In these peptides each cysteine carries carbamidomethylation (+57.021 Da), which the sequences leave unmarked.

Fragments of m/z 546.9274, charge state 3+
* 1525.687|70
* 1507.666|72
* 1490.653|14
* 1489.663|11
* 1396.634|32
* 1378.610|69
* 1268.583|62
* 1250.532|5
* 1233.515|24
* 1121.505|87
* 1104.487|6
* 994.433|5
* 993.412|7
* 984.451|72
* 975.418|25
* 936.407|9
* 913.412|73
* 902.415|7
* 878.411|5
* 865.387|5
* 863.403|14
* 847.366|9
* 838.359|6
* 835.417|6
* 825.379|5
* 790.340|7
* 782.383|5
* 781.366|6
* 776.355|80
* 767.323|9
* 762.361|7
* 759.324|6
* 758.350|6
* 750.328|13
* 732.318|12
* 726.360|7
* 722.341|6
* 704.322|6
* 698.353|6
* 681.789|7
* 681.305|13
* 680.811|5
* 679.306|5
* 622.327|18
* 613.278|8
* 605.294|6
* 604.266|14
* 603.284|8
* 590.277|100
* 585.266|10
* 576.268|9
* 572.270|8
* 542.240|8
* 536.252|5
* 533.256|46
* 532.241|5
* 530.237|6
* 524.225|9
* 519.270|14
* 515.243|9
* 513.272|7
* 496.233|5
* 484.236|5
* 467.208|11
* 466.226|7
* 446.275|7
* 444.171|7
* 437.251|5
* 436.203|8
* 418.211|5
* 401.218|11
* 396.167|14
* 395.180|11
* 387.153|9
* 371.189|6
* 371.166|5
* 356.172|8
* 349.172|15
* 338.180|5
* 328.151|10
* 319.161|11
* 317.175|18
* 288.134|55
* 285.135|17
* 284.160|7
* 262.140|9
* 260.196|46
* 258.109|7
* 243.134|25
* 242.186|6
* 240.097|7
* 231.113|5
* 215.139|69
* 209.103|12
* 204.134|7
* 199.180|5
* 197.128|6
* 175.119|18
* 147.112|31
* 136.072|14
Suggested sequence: LEQFHAHWGPSSDK - 99%
Formula: C74H103N21O22
Precursor mass error: +1.0 ppm
Cleavages seen: 13 of 13
Residues the ladder does not order: none
Fragment annotation: 147.112 [y1], 262.140 [y2], 349.172 [y3], 436.203 [y4], 533.256 [y5], 590.277 [y6], 776.355 [y7], 913.412 [y8], 984.451 [y9], 1121.505 [y10], 1268.583 [y11], 1396.634 [y12], 1525.687 [y13], 243.134 [b2], 371.189 [b3], 726.360 [b6], 863.403 [b7], 515.243 [y5-H2O], 572.270 [y6-H2O], 758.350 [y7-H2O], 759.324 [y7-NH3], 1104.487 [y10-NH3], 1378.610 [y12-H2O], 1507.666 [y13-H2O], 319.161 [b5-H2O 2+], 680.811 [b12-NH3 2+], 215.139 [a2], 835.417 [a7], 209.103 [internal HA], 240.097 [internal EQ-H2O], 258.109 [internal EQ], 285.135 [internal FH], 356.172 [internal FHA], 387.153 [internal PSSD], 395.180 [internal AHW], 532.241 [internal HAHW]

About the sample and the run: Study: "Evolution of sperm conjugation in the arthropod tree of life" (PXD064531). Cleavage enzyme: trypsin. The peptides were measured on Orbitrap Fusion Lumos.